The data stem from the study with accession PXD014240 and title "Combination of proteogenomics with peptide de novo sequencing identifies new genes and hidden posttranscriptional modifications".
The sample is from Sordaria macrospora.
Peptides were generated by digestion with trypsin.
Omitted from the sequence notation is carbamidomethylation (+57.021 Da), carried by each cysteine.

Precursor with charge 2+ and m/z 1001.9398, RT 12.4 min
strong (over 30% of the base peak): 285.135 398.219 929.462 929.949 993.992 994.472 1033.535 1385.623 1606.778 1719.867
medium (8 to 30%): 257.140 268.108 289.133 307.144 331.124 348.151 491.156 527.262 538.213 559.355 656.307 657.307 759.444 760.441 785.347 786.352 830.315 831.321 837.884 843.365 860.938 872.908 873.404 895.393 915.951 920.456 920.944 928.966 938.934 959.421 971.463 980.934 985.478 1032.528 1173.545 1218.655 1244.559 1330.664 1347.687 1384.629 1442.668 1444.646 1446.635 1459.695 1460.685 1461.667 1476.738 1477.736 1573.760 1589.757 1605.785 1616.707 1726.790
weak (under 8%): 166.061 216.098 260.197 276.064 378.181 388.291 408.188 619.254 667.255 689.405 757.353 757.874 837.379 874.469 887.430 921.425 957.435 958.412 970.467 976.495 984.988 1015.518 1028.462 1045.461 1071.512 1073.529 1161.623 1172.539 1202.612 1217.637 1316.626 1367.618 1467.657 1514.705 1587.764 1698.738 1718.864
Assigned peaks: 1384.629 = y11; 1173.545 = b10; 831.321 = b7; 331.124 = b3; 289.133 = y2-18; 491.156 = b4; 307.144 = y2; 538.213 = y4; 830.315 = y6; 1367.618 = y11-17; 667.255 = y5; 619.254 = b5; 958.412 = y7; 1045.461 = b9; 216.098 = b2; 378.181 = y3; 1172.539 = y9; 1071.512 = y8
Suggested sequence: TNDCKPDTLKYECACK, probability 90%
Modified residues: only the fixed ones
Formula: C81H131N23O30S3
Calculated mass: 2001.8594 Da
Precursor error: +2.8 ppm
Cleavages seen: 12 of 15
From protein: DUF7707 domain-containing protein (SMACR_04937, A0A8S8ZJC3)
Precursor neutral mass: 2001.865 Da
Residues the ladder does not order: T1-N2, P6-D7, C15-K16
Probable second peptide in the scan: FHIEEEGKGTDAEGNKIK (2+), giving 260.197 = y2; 285.135 = b2; 388.291 = y3; 398.219 = b3; 527.262 = b4; 559.355 = y5; 656.307 = b5; 785.347 = b6; 874.469 = y8; 970.467 = b8; 1032.528 = y10